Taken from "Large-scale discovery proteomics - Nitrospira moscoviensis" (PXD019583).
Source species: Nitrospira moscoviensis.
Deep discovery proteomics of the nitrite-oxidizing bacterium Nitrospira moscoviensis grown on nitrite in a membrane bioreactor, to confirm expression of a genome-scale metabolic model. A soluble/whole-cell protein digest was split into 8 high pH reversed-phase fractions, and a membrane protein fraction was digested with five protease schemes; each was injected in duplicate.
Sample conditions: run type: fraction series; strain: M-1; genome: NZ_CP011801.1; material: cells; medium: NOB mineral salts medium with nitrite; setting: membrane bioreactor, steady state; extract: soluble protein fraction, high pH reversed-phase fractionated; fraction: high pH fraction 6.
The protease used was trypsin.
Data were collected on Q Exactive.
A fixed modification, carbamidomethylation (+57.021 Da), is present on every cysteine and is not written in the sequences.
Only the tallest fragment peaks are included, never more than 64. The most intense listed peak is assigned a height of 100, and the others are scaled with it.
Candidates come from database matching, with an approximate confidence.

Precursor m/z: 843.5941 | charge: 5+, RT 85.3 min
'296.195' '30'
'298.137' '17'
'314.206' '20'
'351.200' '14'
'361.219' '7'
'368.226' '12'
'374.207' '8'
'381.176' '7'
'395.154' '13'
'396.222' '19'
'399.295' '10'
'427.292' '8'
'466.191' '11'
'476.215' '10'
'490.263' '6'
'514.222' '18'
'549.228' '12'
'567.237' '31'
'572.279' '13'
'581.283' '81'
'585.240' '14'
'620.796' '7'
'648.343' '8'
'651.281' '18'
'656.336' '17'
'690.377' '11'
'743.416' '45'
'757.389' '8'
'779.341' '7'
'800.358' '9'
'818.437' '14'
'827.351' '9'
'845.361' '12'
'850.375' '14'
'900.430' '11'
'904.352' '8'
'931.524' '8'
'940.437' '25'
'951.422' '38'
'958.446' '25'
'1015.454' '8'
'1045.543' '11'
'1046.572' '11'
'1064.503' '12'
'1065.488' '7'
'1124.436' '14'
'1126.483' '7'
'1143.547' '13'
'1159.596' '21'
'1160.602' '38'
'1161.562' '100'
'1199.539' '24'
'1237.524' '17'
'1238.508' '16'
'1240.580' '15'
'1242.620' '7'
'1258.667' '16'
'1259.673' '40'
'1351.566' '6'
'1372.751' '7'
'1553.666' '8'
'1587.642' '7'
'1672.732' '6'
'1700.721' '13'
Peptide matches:
- EGPEATPYLPNAIFTTNPYCRPDDYGIPITAQHHDDK, probability 90%
Mods: only the fixed ones
Theoretical neutral mass: 4212.9487 Da
Mass error: -3.5 ppm
Cleavages seen: 11 of 36
Precursor neutral mass: 4212.934 Da
Residues the ladder does not order: E1-Y8, P10-A12, I13-N17, P18-I27, H34-K37
Interpreted peaks:
1161.562 → y_10
581.283 → y_10 2+
951.422 → y_8
567.237 → b_6-H2O
940.437 → b_9-H2O
958.446 → b_9
1199.539 → y_20 2+
396.222 → internal LPNA
651.281 → y_5
514.222 → y_4
298.137 → internal PEA
656.336 → internal PYLPNA
1240.580 → b_12
850.375 → y_7
395.154 → b_4-H2O
572.279 → y_10-H2O 2+
1143.547 → y_10-H2O
845.361 → b_8
1064.503 → y_9
466.191 → b_5-H2O
476.215 → y_8 2+
827.351 → b_8-H2O
374.207 → internal PYL
648.343 → internal PITAQH
779.341 → y_6